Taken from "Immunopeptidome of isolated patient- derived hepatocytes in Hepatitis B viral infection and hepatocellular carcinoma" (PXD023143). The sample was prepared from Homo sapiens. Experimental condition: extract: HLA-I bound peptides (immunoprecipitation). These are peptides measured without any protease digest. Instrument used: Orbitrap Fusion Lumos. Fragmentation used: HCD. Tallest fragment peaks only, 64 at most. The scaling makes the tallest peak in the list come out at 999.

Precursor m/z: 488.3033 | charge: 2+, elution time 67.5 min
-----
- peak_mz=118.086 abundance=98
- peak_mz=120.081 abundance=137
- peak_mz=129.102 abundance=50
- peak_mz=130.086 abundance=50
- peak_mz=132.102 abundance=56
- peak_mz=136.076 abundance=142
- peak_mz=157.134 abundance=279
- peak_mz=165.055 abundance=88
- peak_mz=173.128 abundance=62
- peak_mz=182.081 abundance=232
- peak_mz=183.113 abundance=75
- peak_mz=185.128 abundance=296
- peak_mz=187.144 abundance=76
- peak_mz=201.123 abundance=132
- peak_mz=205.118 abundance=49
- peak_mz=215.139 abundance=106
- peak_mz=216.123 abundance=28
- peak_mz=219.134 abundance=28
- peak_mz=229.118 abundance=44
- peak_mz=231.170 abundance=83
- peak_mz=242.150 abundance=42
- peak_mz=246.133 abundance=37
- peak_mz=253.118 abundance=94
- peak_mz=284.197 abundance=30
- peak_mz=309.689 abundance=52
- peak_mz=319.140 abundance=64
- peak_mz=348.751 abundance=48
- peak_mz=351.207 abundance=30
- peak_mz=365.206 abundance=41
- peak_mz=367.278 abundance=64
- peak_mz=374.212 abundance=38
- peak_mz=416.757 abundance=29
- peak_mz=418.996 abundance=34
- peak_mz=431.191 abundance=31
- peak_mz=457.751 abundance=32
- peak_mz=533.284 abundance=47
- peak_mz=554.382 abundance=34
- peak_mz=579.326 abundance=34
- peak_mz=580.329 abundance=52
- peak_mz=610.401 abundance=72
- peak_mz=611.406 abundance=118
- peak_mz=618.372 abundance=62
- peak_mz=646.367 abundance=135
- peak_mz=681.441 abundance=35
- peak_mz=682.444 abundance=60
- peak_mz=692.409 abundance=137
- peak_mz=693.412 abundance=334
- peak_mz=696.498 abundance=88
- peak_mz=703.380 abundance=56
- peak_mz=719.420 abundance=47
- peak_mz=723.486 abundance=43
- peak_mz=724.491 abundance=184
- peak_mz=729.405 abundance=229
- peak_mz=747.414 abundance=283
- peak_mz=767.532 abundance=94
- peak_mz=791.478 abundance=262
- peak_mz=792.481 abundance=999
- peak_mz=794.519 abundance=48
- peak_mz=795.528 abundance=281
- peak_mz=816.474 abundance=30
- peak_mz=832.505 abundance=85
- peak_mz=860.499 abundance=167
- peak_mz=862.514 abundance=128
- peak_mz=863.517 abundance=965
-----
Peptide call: IAVLRGLAY
Assignment confidence: confident
Other candidates: none close
Monoisotopic mass: 974.5913 Da | Mass error: +0.8 ppm | Explained intensity: 23% | Bonds covered: 7 of 8 | Precursor neutral mass: 974.592 Da | Stretches of unproven order: R5-G6
Identified fragments: 136.076 imm Y, 157.134 a2, 182.081 y1, 185.128 b2, 242.150 int. GLA, 253.118 y2, 284.197 b3, 579.326 y5, 610.401 b6, 692.409 y6, 723.486 b7, 791.478 y7, 794.519 b8, 862.514 y8